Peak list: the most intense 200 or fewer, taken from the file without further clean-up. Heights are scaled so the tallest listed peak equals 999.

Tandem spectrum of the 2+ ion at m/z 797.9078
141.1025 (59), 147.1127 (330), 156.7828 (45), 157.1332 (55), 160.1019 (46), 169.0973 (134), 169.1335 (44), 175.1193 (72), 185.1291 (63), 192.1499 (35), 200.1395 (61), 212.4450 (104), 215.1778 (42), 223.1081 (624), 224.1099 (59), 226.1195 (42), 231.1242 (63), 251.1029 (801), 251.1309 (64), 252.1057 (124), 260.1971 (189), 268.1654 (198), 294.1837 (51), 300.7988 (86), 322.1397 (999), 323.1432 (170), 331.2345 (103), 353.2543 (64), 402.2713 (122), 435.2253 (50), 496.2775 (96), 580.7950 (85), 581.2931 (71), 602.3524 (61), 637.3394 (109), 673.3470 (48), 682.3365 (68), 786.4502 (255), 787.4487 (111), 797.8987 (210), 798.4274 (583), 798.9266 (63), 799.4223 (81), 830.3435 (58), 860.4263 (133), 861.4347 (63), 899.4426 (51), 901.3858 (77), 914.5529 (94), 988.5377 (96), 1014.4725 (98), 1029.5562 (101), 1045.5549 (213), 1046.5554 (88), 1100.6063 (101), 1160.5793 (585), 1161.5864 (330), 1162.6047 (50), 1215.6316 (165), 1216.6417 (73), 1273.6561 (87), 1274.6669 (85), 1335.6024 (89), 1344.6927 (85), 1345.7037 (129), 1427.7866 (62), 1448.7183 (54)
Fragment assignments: y(1) (147.1127); y(2) (260.1971); y(3) (331.2345); y(4) (402.2713); y(6) (602.3524); y(8) (860.4263); y(9) (988.5377); y(10) (1045.5549); y(11) (1160.5793); y(11)(2+) (580.7950); y(12) (1273.6561); y(12)(2+) (637.3394); y(13) (1344.6927); b(2) (251.1029); b(3) (322.1397); b(4) (435.2253); b(13) (1335.6024); a(2) (223.1081); prec(2+) (797.8987); AL-28 internal (157.1332); AL internal (185.1291); a(2) M+1 (224.1099); b(2) M+1 (252.1057); b(3) M+1 (323.1432); y(11)(2+) M+1 (581.2931); y(8) M+1 (861.4347); y(10) M+1 (1046.5554); y(11) M+1 (1161.5864); y(12) M+1 (1274.6669); y(13) M+1 (1345.7037)
Matches:
* SYALN[Deamidated]GKEEAEAALK, probability 0.90
Calculated mass: 1593.7886 Da
Cleavages seen: 11 of 14
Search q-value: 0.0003
Protein match: Regulator of microtubule dynamics protein 3 (Rmdn3, Q66H15)
Observed mass: 1593.801 Da
Order taken from the database: S1-Y2, A10-E11

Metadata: The sample was sourced from Rattus norvegicus. Sample conditions: strain: Sprague-Dawley; material: liver; treatment: none (standard diet alone); dose: 0 mg/kg body weight; medium: standard diet; time: 12 weeks. Peptides were produced with trypsin as the protease. Run on Q Exactive, fragmented with HCD.